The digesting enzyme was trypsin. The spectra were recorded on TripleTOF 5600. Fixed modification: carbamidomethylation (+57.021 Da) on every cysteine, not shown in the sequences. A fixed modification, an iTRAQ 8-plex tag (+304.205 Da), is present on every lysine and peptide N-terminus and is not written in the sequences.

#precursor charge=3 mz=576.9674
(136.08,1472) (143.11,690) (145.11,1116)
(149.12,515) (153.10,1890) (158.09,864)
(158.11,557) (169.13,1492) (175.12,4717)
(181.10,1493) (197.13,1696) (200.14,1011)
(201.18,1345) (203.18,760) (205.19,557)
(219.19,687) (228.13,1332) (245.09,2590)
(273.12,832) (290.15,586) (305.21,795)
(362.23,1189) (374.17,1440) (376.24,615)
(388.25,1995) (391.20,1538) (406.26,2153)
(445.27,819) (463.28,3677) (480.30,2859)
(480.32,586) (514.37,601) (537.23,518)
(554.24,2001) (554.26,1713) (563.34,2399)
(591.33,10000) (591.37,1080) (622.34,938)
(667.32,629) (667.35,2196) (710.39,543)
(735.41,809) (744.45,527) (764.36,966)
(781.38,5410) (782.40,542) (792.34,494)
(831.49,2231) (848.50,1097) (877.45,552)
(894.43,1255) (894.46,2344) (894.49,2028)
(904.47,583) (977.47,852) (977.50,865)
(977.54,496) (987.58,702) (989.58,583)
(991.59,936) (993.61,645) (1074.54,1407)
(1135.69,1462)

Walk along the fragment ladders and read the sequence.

The 3+ precursor at m/z 576.9674 corresponds to a neutral mass of 1727.880 Da.

y series | from C-terminus | start H2O + H+ (19.018):
y1 175.12: +156.10 = R
y2 290.15: +115.03 = D
y3 391.20: +101.05 = T
y4 554.26: +163.06 = Y
y5 667.35: +113.09 = L/I
y6 781.38: +114.03 = N
y7 894.46: +113.08 = L/I
MH+ exceeds the last y ion by 834.43, corresponding to an unresolved gap

The b series is read from the N-terminus and starts from a proton (1.007):
b1 406.26: +405.25 = T with the terminal +304.21
b2 463.28: +57.02 = G
b3 591.33: +128.05 = Q

b 591.33 plus y 894.46 differs from the neutral mass plus two protons by 244.10 = a gap that could be F + P, or L/I + M, or M(+15.99) + P

Sequence with mass gaps: TGQ[gap 244.10]LNLYTDR. L stands for leucine or isoleucine, which have the same mass.

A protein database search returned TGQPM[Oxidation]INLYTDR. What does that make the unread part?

Gap 244.10 -> PM[Oxidation] (244.088)
The whole peptide comes to 1727.882 Da, against 1727.880 measured.

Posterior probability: 99%
Peak annotations: 136.08 [imm(Y)], 158.09 [y1-17], 175.12 [y1], 200.14 [internal IN-28], 228.13 [internal IN], 245.09 [internal PM[Oxidation]], 273.12 [y2-17], 290.15 [y2], 305.21 [cleaved tag], 374.17 [y3-17], 391.20 [y3], 406.26 [b1], 445.27 [b2-18], 463.28 [b2], 537.23 [y4-17], 554.26 [y4], 563.34 [a3], 591.33 [b3], 667.35 [y5], 764.36 [y6-17], 781.38 [y6], 877.45 [y7-17], 894.46 [y7]